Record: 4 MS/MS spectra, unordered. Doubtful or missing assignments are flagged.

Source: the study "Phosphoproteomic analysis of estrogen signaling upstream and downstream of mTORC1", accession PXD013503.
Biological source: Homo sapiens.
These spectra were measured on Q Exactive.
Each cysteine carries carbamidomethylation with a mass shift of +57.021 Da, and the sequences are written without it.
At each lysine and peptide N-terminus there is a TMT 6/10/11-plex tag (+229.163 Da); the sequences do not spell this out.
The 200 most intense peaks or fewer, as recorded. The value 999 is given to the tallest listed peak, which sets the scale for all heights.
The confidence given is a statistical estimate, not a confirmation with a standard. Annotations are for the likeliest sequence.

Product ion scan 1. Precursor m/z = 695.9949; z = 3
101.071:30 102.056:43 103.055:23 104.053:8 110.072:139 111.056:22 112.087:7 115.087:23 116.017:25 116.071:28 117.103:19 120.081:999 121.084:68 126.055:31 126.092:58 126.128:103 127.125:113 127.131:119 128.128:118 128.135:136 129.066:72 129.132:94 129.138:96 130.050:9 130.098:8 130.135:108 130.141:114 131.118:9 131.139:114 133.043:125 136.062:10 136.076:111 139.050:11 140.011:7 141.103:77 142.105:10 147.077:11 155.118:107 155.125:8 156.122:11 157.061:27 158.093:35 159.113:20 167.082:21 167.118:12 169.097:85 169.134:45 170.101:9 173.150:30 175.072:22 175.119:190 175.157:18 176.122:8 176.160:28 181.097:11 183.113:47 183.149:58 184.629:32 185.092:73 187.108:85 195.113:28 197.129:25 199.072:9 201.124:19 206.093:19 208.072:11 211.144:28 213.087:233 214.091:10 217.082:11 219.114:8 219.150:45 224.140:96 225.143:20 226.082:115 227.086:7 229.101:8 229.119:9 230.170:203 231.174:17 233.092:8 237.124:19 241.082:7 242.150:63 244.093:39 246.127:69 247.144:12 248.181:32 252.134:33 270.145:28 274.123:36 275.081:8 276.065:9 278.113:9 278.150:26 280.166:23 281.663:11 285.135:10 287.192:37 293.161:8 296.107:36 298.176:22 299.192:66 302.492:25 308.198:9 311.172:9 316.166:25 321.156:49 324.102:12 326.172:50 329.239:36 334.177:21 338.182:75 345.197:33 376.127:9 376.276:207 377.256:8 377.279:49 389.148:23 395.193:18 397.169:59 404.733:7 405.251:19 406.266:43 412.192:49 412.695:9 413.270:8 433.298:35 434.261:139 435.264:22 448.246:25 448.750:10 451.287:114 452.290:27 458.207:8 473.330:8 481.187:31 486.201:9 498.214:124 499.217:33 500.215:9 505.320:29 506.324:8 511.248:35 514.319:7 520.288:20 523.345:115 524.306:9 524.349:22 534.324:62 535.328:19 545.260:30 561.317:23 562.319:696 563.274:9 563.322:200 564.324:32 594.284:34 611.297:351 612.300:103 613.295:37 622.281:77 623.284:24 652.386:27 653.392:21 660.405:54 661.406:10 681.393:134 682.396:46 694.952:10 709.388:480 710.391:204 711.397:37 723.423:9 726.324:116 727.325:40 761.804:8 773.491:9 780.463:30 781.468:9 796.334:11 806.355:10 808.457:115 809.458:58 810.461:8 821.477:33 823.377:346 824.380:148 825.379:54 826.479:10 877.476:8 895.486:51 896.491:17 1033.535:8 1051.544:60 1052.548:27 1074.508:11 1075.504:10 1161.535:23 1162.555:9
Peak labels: nothing assigned
Shortlist: none found

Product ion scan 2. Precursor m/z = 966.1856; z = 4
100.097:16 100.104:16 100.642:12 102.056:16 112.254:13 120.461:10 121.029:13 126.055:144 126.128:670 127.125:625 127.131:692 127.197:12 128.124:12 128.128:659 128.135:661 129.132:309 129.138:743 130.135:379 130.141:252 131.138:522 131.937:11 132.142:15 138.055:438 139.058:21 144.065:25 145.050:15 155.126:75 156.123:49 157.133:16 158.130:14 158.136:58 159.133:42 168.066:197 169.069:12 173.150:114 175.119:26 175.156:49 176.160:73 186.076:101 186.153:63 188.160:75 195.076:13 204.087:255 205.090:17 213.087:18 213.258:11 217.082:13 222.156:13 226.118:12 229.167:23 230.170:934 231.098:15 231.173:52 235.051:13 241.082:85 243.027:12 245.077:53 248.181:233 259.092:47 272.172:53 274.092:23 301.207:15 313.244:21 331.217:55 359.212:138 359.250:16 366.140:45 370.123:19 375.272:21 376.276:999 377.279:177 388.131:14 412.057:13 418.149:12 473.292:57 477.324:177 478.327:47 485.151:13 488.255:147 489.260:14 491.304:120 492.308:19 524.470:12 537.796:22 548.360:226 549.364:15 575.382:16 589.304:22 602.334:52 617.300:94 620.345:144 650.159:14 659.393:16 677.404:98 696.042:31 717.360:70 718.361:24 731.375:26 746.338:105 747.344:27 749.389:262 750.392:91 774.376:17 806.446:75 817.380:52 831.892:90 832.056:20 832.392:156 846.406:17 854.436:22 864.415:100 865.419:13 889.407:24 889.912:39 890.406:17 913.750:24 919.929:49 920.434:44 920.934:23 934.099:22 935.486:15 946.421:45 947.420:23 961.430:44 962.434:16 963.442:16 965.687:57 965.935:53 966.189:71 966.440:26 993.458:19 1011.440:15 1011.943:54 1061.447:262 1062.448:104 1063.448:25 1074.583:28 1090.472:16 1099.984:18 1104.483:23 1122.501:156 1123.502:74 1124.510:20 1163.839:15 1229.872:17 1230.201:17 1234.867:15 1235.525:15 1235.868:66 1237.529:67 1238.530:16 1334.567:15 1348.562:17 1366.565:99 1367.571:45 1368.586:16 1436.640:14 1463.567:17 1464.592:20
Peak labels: {"376.28": "y1 +K", "491.30": "y2 +D", "620.35": "y3 +E", "749.39": "y4 +E", "864.42": "y5 +D", "993.46": "y6 +E", "1122.50": "y7 +E", "1237.53": "y8 +D", "1366.57": "y9 +E", "919.93": "y11^2+ +KD", "359.21": "b1 +E", "488.26": "b2 +E", "617.30": "b3 +E", "746.34": "b4 +E", "817.38": "b5 +A", "946.42": "b6 +E", "1061.45": "b7 +D", "774.38": "b9^2+ +KE", "831.89": "b10^2+ +D", "889.41": "b11^2+ +D", "1011.44": "b13^2+ +ED", "832.06": "b15^3+ +KD", "359.25": "y1-NH3", "473.29": "y2-H2O", "602.33": "y3-H2O", "731.38": "y4-H2O", "846.41": "y5-H2O", "1104.48": "y7-H2O", "1348.56": "y9-H2O", "1090.47": "y14-H2O^2+", "331.22": "a1", "589.30": "a3", "961.43": "p-NH3^4+", "965.69": "p^4+", "217.08": "int(ED-CO)", "231.10": "int(EE-CO)", "241.08": "int(EE-H2O)", "245.08": "int(ED)", "259.09": "int(EE)", "370.12": "int(EEE-H2O)", "388.13": "int(EEE)", "717.36": "int(DKED)", "102.06": "E immonium", "230.17": "tag ion", "126.13": "tag reporter", "127.13": "tag reporter", "127.13": "tag reporter", "128.12": "tag reporter", "128.13": "tag reporter", "128.14": "tag reporter", "129.13": "tag reporter", "129.14": "tag reporter", "130.14": "tag reporter", "130.14": "tag reporter", "131.14": "tag reporter", "132.14": "tag reporter isotope", "231.17": "tag ion isotope", "377.28": "y1 isotope", "489.26": "b2 isotope", "492.31": "y2 isotope", "718.36": "int(DKED) isotope", "747.34": "b4 isotope", "750.39": "y4 isotope", "832.39": "b15^3+ isotope", "865.42": "y5 isotope", "889.91": "b11^2+ isotope", "890.41": "b11^2+ 2nd isotope", "920.43": "y11^2+ isotope", "920.93": "y11^2+ 2nd isotope", "947.42": "b6 isotope", "965.94": "p^4+ isotope", "966.19": "p^4+ 2nd isotope", "966.44": "p^4+ 3rd isotope", "1011.94": "b13^2+ isotope", "1062.45": "b7 isotope", "1063.45": "b7 2nd isotope", "1123.50": "y7 isotope", "1124.51": "y7 2nd isotope", "1238.53": "y8 isotope", "1367.57": "y9 isotope", "1368.59": "y9 2nd isotope"}
Shortlist: {"EEEEAEDKEDDEDKDEDEEDEEDK via the M+2 peak": "99%"}

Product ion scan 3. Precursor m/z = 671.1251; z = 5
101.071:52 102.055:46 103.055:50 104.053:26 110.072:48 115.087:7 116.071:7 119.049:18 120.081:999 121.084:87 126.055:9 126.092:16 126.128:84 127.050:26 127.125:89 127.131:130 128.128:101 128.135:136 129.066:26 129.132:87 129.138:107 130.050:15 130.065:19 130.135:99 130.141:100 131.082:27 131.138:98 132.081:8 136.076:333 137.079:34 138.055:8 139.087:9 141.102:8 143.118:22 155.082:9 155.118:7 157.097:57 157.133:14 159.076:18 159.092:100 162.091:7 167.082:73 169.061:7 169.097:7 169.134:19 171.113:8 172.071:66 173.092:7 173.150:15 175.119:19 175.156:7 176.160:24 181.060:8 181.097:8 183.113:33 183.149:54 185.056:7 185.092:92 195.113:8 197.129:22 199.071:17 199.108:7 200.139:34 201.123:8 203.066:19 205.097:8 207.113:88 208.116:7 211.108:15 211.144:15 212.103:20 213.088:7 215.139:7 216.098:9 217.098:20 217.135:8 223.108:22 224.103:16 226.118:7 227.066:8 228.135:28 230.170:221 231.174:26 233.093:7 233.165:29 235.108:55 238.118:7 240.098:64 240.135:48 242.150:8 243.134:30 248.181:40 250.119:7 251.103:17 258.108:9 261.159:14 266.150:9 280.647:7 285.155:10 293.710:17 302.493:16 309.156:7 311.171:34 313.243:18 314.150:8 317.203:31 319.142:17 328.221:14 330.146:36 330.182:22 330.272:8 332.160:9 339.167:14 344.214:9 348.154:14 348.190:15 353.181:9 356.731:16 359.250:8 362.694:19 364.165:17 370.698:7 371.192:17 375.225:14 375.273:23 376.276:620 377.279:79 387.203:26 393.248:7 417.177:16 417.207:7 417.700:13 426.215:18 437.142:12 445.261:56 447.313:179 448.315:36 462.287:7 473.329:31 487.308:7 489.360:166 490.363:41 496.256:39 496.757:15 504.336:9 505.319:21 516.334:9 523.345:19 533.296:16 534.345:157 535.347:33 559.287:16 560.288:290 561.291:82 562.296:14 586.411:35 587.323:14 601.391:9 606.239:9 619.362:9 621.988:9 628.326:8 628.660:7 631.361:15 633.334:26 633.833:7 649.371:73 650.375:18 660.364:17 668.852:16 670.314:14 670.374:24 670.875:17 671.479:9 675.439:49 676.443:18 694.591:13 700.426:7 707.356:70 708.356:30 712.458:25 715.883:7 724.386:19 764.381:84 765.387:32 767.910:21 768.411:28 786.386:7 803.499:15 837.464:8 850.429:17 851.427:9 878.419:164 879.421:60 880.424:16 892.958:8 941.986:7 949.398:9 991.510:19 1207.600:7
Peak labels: {"376.28": "y1 +K", "447.31": "y2 +A", "534.35": "y3 +S", "649.37": "y4 +D", "317.20": "b1 +S", "445.26": "b2 +Q", "560.29": "b3 +D", "707.36": "b4 +F", "764.38": "b5 +G", "878.42": "b6 +N", "991.51": "b7 +L", "359.25": "y1-NH3", "516.33": "y3-H2O", "631.36": "y4-H2O", "660.36": "y8-H3PO4^2+", "724.39": "y9-H3PO4^2+", "767.91": "y10-H3PO4^2+", "892.96": "y12-H3PO4^2+", "1207.60": "b9-H2O", "850.43": "a6", "131.08": "int(SA-CO)", "157.10": "int(PS-CO)", "159.08": "int(SA)", "167.08": "int(PS-H2O)", "172.07": "int(GN)", "185.06": "int(DS-H2O)", "185.09": "int(PS)", "200.14": "int(NL-CO)", "203.07": "int(DS)", "205.10": "int(FG)", "207.11": "int(FS-CO)", "216.10": "int(SQ)", "217.10": "int(FS-H2O)", "223.11": "int(SY-CO)", "228.14": "int(NL)", "233.09": "int(SY-H2O)", "233.17": "int(LF-CO)", "235.11": "int(FS)", "251.10": "int(SY)", "261.16": "int(LF)", "285.16": "int(GNL)", "314.15": "int(SFP-H2O)", "319.14": "int(FGN)", "330.15": "int(PSY-H2O)", "330.18": "int(LFS-H2O)", "332.16": "int(SFP)", "348.15": "int(PSY)", "348.19": "int(LFS)", "101.07": "Q immonium", "102.06": "E immonium", "120.08": "F immonium", "136.08": "Y immonium", "230.17": "tag ion", "126.13": "tag reporter", "127.13": "tag reporter", "127.13": "tag reporter", "128.13": "tag reporter", "128.14": "tag reporter", "129.13": "tag reporter", "129.14": "tag reporter", "130.14": "tag reporter", "130.14": "tag reporter", "131.14": "tag reporter", "121.08": "F immonium isotope", "137.08": "Y immonium isotope", "208.12": "int(FS-CO) isotope", "231.17": "tag ion isotope", "377.28": "y1 isotope", "448.32": "y2 isotope", "535.35": "y3 isotope", "561.29": "b3 isotope", "562.30": "b3 2nd isotope", "650.38": "y4 isotope", "708.36": "b4 isotope", "765.39": "b5 isotope", "768.41": "y10-H3PO4^2+ isotope", "851.43": "a6 isotope", "879.42": "b6 isotope", "880.42": "b6 2nd isotope"}
Shortlist: {"SQDFGNLFSFPSYSQKS[+79.9663]EDDSAK": "85%", "SQDFGNLFSFPSYS[+79.9663]QKSEDDSAK": "5%"}
Localization is not certain.

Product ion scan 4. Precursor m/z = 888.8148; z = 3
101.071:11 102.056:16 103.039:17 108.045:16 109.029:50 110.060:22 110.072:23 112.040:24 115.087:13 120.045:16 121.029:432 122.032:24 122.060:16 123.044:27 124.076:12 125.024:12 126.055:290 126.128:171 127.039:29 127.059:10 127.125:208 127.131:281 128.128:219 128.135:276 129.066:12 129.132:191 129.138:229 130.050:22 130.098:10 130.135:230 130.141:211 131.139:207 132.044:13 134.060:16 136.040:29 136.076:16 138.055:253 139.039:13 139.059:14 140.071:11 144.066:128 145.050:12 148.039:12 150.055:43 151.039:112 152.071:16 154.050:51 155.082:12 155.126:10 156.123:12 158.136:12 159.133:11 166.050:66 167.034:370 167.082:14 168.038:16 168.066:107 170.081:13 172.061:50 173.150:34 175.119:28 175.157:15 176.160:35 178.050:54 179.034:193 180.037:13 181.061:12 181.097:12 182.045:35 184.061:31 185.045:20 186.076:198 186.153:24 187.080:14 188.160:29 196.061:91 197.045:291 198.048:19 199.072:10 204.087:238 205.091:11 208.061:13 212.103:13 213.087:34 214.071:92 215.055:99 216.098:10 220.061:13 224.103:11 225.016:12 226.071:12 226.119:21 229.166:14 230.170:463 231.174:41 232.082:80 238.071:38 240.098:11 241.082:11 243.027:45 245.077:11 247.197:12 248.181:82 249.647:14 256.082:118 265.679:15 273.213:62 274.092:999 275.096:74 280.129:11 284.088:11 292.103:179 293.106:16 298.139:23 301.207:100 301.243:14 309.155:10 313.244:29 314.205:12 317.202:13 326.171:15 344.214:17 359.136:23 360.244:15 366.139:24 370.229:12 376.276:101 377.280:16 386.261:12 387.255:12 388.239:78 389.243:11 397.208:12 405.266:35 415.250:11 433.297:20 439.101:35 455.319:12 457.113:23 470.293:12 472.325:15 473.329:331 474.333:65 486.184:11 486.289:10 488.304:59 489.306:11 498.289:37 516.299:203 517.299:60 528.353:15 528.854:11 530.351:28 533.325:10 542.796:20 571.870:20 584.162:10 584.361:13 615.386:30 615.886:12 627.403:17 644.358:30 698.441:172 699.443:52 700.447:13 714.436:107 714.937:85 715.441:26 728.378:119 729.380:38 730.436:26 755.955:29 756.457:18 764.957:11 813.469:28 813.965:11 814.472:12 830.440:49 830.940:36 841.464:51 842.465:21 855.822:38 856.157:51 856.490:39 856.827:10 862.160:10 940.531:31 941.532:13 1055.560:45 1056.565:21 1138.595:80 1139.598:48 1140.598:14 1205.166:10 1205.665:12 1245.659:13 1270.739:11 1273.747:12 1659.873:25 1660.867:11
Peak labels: {"376.28": "y1 +K", "473.33": "y2 +P", "698.44": "y4 +PQ", "528.35": "y5^2+ +K", "571.87": "y6^2+ +S", "615.39": "y7^2+ +S", "714.44": "y9^2+ +PT", "1138.60": "y16^2+", "301.21": "b1 +A", "388.24": "b2 +S", "516.30": "b3 +Q", "728.38": "b5 +PD", "841.46": "b6 +L", "940.53": "b7 +V", "1055.56": "b8 +D", "455.32": "y2-H2O", "584.36": "y3-NH3", "755.96": "y10-H3PO4^2+", "813.47": "y11-H3PO4^2+", "370.23": "b2-H2O", "498.29": "b3-H2O", "273.21": "a1", "360.24": "a2", "488.30": "a3", "855.82": "p-H3PO4^3+", "326.17": "int(PDL)", "730.44": "int(PTSSK)", "101.07": "Q immonium", "230.17": "tag ion", "126.13": "tag reporter", "127.13": "tag reporter", "127.13": "tag reporter", "128.13": "tag reporter", "128.14": "tag reporter", "129.13": "tag reporter", "129.14": "tag reporter", "130.14": "tag reporter", "130.14": "tag reporter", "131.14": "tag reporter", "231.17": "tag ion isotope", "377.28": "y1 isotope", "389.24": "b2 isotope", "474.33": "y2 isotope", "489.31": "a3 isotope", "517.30": "b3 isotope", "528.85": "y5^2+ isotope", "615.89": "y7^2+ isotope", "699.44": "y4 isotope", "700.45": "y4 2nd isotope", "714.94": "y9^2+ isotope", "715.44": "y9^2+ 2nd isotope", "729.38": "b5 isotope", "756.46": "y10-H3PO4^2+ isotope", "813.97": "y11-H3PO4^2+ isotope", "814.47": "y11-H3PO4^2+ 2nd isotope", "842.47": "b6 isotope", "856.16": "p-H3PO4^3+ isotope", "856.49": "p-H3PO4^3+ 2nd isotope", "856.83": "p-H3PO4^3+ 3rd isotope", "941.53": "b7 isotope", "1056.57": "b8 isotope"}
Shortlist: {"ASQPDLVDT[+79.9663]PTSSKPQPK via the M+1 peak": "98%"}